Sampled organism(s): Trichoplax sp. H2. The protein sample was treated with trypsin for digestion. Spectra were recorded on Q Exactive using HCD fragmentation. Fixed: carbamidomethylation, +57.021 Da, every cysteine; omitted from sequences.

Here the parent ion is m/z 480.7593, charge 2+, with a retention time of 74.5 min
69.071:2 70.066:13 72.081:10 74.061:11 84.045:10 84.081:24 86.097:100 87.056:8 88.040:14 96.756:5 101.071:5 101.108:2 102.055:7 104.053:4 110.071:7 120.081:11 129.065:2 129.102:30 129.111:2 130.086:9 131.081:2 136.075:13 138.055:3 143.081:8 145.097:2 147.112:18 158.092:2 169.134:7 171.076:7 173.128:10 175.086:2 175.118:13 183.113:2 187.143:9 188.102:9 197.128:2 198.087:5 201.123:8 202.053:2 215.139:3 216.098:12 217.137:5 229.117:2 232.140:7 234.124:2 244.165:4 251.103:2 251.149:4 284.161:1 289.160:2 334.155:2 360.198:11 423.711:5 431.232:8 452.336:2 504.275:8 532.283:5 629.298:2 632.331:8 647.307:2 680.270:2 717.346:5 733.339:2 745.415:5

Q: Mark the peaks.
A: 74.061 [imm. T], 84.045 [imm. E-H2O], 86.097 [imm. L/I], 87.056 [a1], 101.071 [imm. Q], 102.055 [imm. E], 129.111 [imm. R], 158.092 [y1-NH3], 175.118 [y1], 188.102 [a2], 198.087 [b2-H2O], 216.098 [b2], 504.275 [y4], 632.331 [y5], 745.415 [y6]

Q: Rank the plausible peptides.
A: NTLQSLER
Est. probability: 0.95
Alternative assignments: none close